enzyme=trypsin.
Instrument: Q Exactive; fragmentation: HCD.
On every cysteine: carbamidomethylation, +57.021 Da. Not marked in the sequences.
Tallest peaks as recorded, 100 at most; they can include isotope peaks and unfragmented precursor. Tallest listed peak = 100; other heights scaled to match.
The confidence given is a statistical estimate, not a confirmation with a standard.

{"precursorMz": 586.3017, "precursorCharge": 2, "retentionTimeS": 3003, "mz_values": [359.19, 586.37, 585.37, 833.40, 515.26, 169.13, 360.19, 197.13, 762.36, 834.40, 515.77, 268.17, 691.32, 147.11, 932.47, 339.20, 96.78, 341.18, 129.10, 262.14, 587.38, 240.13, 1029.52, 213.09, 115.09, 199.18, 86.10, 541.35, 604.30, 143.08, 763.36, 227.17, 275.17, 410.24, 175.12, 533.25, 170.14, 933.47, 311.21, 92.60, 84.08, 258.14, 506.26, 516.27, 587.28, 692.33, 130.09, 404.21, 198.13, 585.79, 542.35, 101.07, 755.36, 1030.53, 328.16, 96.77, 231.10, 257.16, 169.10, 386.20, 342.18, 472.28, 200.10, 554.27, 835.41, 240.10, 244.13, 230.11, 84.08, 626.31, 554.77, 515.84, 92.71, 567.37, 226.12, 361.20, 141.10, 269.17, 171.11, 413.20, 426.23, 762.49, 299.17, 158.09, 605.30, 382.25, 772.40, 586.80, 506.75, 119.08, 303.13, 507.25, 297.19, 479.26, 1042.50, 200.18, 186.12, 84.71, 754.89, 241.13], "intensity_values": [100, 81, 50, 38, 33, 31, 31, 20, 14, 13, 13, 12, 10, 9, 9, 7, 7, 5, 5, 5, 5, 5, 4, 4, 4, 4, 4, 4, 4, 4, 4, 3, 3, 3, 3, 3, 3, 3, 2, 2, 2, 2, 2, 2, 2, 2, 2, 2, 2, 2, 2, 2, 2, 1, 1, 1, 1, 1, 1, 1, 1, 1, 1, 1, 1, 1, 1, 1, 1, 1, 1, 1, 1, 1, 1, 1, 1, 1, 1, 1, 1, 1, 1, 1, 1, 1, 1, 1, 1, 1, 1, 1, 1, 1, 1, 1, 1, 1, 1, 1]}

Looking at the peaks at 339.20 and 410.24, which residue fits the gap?
Between the peaks lies a gap of 71.04, matching alanine (A), for which the residue mass is 71.04.

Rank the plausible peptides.
AAPVAASAEEQK, probability 0.99

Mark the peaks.
immonium K-17 84.08
immonium Q 101.07
a2 115.09
y1-18 129.10
y1-17 130.09
internal AP-28 141.10
b2 143.08
y1 147.11
internal AP 169.10
internal PV-28 169.13
internal PV-28+i 170.14
internal VA 171.11
internal PV 197.13
internal PV+i 198.13
internal AAS 230.11
b3 240.13
y2-18 257.16
y2-17 258.14
internal APV 268.17
internal APV+i 269.17
y2 275.17
a4 311.21
b4 339.20
y3-18 386.20
y3 404.21
b5 410.24
internal PVAAS 426.23
y10-18^2 506.26
y10-17^2 506.75
y10-17^2+i 507.25
y10^2 515.26
y10^2+i 515.77
y10^2+2i 516.27
y4 533.25
y5 604.30
y5+i 605.30
y6 691.32
y6+i 692.33
y7 762.36
y7+i 763.36
y8 833.40
y8+i 834.40
y8+2i 835.41
y9 932.47
y9+i 933.47
y10 1029.52
y10+i 1030.53

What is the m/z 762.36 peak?
m/z 762.36 is assigned as y7, that is, the last 7 residues (ASAEEQK), charge 1+.

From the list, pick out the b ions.
b2, b3, b4 and b5.